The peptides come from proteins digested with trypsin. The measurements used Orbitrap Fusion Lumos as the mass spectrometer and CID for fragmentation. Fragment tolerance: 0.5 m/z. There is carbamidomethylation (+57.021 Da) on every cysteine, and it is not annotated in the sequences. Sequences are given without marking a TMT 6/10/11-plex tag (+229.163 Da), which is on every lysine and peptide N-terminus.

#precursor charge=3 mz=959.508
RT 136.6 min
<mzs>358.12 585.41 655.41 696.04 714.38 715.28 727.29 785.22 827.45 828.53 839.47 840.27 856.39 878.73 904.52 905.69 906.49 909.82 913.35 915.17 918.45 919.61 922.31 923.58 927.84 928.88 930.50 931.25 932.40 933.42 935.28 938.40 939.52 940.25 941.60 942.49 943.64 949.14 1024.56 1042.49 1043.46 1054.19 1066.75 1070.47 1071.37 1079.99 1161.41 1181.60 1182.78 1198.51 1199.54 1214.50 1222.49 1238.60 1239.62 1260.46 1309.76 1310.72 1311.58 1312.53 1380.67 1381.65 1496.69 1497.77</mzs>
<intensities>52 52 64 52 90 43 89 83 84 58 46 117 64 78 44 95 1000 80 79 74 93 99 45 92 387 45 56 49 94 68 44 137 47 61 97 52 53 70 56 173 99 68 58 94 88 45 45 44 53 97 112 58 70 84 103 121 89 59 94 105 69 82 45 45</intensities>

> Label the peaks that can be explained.
y6 (727.29), y7 +E (856.39), y9 +LT (1070.47), y10 +Q (1198.51), y11 +L (1311.58), y13 +GQ (1496.69), y17++ (918.45), y23++ (1260.46), b1 +Q (358.12), b3 +VQ (585.41), b4 +E (714.38), b5 +L (827.45), b7 +QS (1042.49), b9 +PV (1238.60), b10 +A (1309.76), b11 +A (1380.67), b6-NH3 (938.40), b7-H2O (1024.56), b4 iso1 (715.28), b5 iso1 (828.53), b6-NH3 iso1 (939.52), b7 iso1 (1043.46), b10 iso1 (1310.72), y13 iso1 (1497.77)

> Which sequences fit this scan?
QVQELQSPVAAGQLQLTETEANHR
Certainty: 0.99

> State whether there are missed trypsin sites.
No missed cleavages.